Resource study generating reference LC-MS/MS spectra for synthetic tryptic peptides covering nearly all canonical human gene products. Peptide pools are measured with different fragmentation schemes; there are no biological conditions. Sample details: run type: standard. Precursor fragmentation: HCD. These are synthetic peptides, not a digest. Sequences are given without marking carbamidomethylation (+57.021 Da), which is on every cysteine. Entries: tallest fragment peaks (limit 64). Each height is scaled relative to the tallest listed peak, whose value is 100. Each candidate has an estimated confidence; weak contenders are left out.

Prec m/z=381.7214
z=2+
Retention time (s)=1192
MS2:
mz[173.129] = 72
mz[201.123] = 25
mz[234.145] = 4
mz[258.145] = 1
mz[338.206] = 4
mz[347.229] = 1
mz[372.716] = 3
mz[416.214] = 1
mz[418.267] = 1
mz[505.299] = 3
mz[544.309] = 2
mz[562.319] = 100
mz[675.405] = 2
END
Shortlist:
  SLGSAISK (confident, 99%)
Elemental formula: C32H59N9O12
Precursor error: -0.1 ppm
Precursor neutral mass: 761.428 Da
Residues whose order the peaks leave open: S7-K8
Interpreted peaks: {"173.129": "a2", "201.123": "b2", "234.145": "y2", "258.145": "b3", "338.206": "y7++", "347.229": "y3", "372.716": "prec-H2O++", "416.214": "b5", "418.267": "y4", "505.299": "y5", "544.309": "y6-H2O", "562.319": "y6", "675.405": "y7"}